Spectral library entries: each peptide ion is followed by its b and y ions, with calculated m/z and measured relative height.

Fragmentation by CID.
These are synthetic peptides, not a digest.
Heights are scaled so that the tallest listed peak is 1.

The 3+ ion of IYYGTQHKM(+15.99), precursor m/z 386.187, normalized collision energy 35
166.053; 0.095 <y1>
216.107; 0.001 <y3(2+)>
277.155; 0.235 <b2>
280.136; 0.002 <y4(2+)>
294.148; 0.014 <y2>
330.660; 0.008 <y5(2+)>
440.703; 1.000 <y7(2+)>
496.253; 0.008 <b8(2+)>
497.239; 0.680 <b4>
522.234; 0.610 <y8(2+)>
559.266; 0.002 <y4>
598.287; 0.001 <b5>
660.313; 0.002 <y5>
717.335; 0.006 <y6>
726.346; 0.001 <b6>
880.398; 0.001 <y7>

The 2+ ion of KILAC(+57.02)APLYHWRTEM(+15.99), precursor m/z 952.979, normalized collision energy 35
295.096; 0.003 <y2>
355.270; 0.034 <b3>
377.718; 0.002 <b7(2+)>
396.144; 0.011 <y3>
426.307; 0.057 <b4>
434.260; 0.002 <b8(2+)>
552.245; 0.138 <y4>
576.269; 0.020 <y8(2+)>
584.321; 0.017 <b10(2+)>
586.338; 0.099 <b5>
624.795; 0.070 <y9(2+)>
657.375; 0.362 <b6>
660.314; 0.016 <y10(2+)>
677.360; 0.014 <b11(2+)>
738.324; 0.305 <y5>
740.329; 0.071 <y11(2+)>
754.428; 0.029 <b7>
755.411; 0.158 <b12(2+)>
775.848; 0.157 <y12(2+)>
805.935; 0.142 <b13(2+)>
832.390; 0.583 <y13(2+)>
867.512; 0.155 <b8>
870.456; 0.874 <b14(2+)>
875.383; 0.458 <y6>
888.932; 0.190 <y14(2+)>
1030.575; 0.242 <b9>
1038.446; 0.229 <y7>
1151.530; 0.056 <y8>
1167.634; 0.259 <b10>
1248.583; 1.000 <y9>
1319.620; 0.297 <y10>
1353.714; 0.151 <b11>
1479.651; 0.178 <y11>
1509.815; 0.007 <b12>
1550.688; 0.126 <y12>
1610.862; 0.004 <b13>
1663.772; 0.041 <y13>
1739.905; 0.003 <b14>
1776.856; 0.004 <y14>

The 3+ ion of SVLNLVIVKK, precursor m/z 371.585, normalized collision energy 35
138.108; 0.001 <y2(2+)>
147.113; 0.007 <y1>
187.108; 0.086 <b2>
244.184; 0.006 <y4(2+)>
275.208; 0.003 <y2>
293.718; 0.015 <y5(2+)>
300.192; 0.007 <b3>
350.260; 0.007 <y6(2+)>
374.276; 0.001 <y3>
407.281; 0.020 <y7(2+)>
414.235; 0.002 <b4>
463.823; 1.000 <y8(2+)>
487.360; 0.029 <y4>
513.358; 0.012 <y9(2+)>
527.319; 0.016 <b5>
586.429; 0.003 <y5>
626.387; 0.003 <b6>
699.513; 0.002 <y6>
739.471; 0.001 <b7>
838.540; 0.001 <b8>

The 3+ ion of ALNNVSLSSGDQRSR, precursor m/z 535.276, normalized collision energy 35
175.119; 0.007 <y1>
185.128; 0.053 <b2>
262.151; 0.002 <y2>
273.659; 0.028 <y4(2+)>
299.171; 0.016 <b3>
331.172; 0.001 <y5(2+)>
359.683; 0.012 <y6(2+)>
403.199; 0.024 <y7(2+)>
413.214; 0.024 <b4>
446.715; 0.066 <y8(2+)>
503.257; 0.085 <y9(2+)>
512.283; 0.158 <b5>
546.773; 0.509 <y10(2+)>
596.307; 0.146 <y11(2+)>
599.315; 0.006 <b6>
653.329; 0.177 <y12(2+)>
661.338; 0.002 <y5>
710.350; 1.000 <y13(2+)>
712.399; 0.008 <b7>
715.355; 0.008 <b14(2+)>
718.359; 0.098 <y6>
766.892; 0.008 <y14(2+)>
799.431; 0.002 <b8>
805.391; 0.001 <y7>
892.423; 0.001 <y8>
943.484; 0.001 <b10>
1005.507; 0.001 <y9>
1058.511; 0.005 <b11>

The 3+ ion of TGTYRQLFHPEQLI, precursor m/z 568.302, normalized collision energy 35
245.186; 0.009 <y2>
260.124; 0.002 <b3>
290.148; 0.001 <b5(2+)>
354.177; 0.001 <b6(2+)>
373.245; 0.002 <y3>
442.237; 0.001 <y7(2+)>
484.253; 0.003 <b8(2+)>
498.779; 0.002 <y8(2+)>
502.287; 0.030 <y4>
562.809; 0.001 <y9(2+)>
579.289; 0.001 <b5>
599.340; 0.002 <y5>
601.309; 0.001 <b10(2+)>
665.831; 0.013 <b11(2+)>
707.347; 0.002 <b6>
722.391; 0.005 <y11(2+)>
729.860; 0.144 <b12(2+)>
736.399; 0.002 <y6>
772.915; 0.006 <y12(2+)>
786.402; 1.000 <b13(2+)>
801.425; 0.001 <y13(2+)>
820.431; 0.004 <b7>
883.467; 0.002 <y7>
967.500; 0.001 <b8>
996.551; 0.001 <y8>
1104.558; 0.002 <b9>
1124.610; 0.001 <y9>
1201.611; 0.001 <b10>

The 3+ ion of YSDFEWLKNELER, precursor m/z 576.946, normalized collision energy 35
175.119; 0.028 <y1>
209.126; 0.002 <y3(2+)>
251.103; 0.198 <b2>
304.162; 0.028 <y2>
330.669; 0.011 <y5(2+)>
366.130; 0.048 <b3>
417.246; 0.112 <y3>
451.259; 0.026 <y7(2+)>
513.198; 0.027 <b4>
535.253; 0.005 <b8(2+)>
546.288; 0.051 <y4>
592.275; 0.013 <b9(2+)>
608.820; 0.098 <y9(2+)>
642.241; 0.049 <b5>
660.331; 0.185 <y5>
682.354; 0.256 <y10(2+)>
713.338; 0.018 <b11(2+)>
777.859; 0.014 <b12(2+)>
783.383; 1.000 <y12(2+)>
788.426; 0.422 <y6>
828.320; 0.025 <b6>
901.510; 0.014 <y7>
941.404; 0.060 <b7>
1069.499; 0.010 <b8>
1087.589; 0.007 <y8>
1183.542; 0.002 <b9>
1216.632; 0.001 <y9>
1312.584; 0.003 <b10>
1425.668; 0.001 <b11>

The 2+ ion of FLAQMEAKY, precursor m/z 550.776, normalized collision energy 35
182.081; 0.162 <y1>
261.160; 0.359 <b2>
310.176; 0.155 <y2>
321.152; 0.002 <y5(2+)>
332.197; 0.085 <b3>
381.213; 0.141 <y3>
420.700; 0.035 <y7(2+)>
460.239; 0.349 <b8(2+)>
460.255; 0.349 <b4>
477.242; 0.015 <y8(2+)>
510.256; 0.110 <y4>
591.296; 0.098 <b5>
641.296; 0.178 <y5>
720.339; 0.125 <b6>
769.355; 0.187 <y6>
791.376; 0.349 <b7>
840.392; 1.000 <y7>
919.471; 0.470 <b8>
953.476; 0.030 <y8>

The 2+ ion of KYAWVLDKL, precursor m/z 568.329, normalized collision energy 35
260.197; 0.316 <y2>
275.145; 0.109 <b4(2+)>
292.166; 0.253 <b2>
294.192; 0.014 <y5(2+)>
363.203; 0.134 <b3>
375.224; 0.253 <y3>
381.221; 0.009 <b6(2+)>
387.231; 0.005 <y6(2+)>
488.308; 0.401 <y4>
502.782; 0.675 <b8(2+)>
504.282; 0.048 <y8(2+)>
549.282; 0.317 <b4>
587.376; 0.273 <y5>
648.350; 0.457 <b5>
761.434; 0.586 <b6>
773.456; 0.343 <y6>
844.493; 0.672 <y7>
876.461; 0.962 <b7>
1004.556; 0.271 <b8>
1007.556; 1.000 <y8>

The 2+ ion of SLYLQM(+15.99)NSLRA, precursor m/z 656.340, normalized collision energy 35
201.123; 0.024 <b2>
246.156; 0.154 <y2>
359.240; 0.071 <y3>
364.187; 0.268 <b3>
418.208; 0.036 <y7(2+)>
446.272; 0.110 <y4>
474.750; 0.062 <y8(2+)>
477.271; 0.131 <b4>
556.282; 1.000 <y9(2+)>
560.315; 0.140 <y5>
605.329; 0.054 <b5>
611.816; 0.915 <b10(2+)>
707.350; 0.215 <y6>
752.365; 0.066 <b6>
835.409; 0.408 <y7>
866.408; 0.039 <b7>
948.493; 0.245 <y8>
953.440; 0.036 <b8>
1066.524; 0.092 <b9>
1111.556; 0.103 <y9>

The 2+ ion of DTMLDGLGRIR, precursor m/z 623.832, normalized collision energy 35
175.119; 0.004 <y1>
217.082; 0.002 <b2>
288.203; 0.025 <y2>
307.708; 0.004 <y5(2+)>
336.219; 0.003 <y6(2+)>
348.122; 0.001 <b3>
444.304; 0.023 <y3>
450.275; 0.002 <y8(2+)>
480.234; 0.003 <b9(2+)>
501.326; 0.007 <y4>
536.776; 0.003 <b10(2+)>
566.319; 1.000 <y10(2+)>
576.233; 0.008 <b5>
633.255; 0.002 <b6>
671.431; 0.011 <y6>
746.339; 0.030 <b7>
786.458; 0.002 <y7>
803.360; 0.002 <b8>
899.542; 0.001 <y8>
959.461; 0.020 <b9>
1030.583; 0.001 <y9>
1072.546; 0.045 <b10>
1131.630; 0.001 <y10>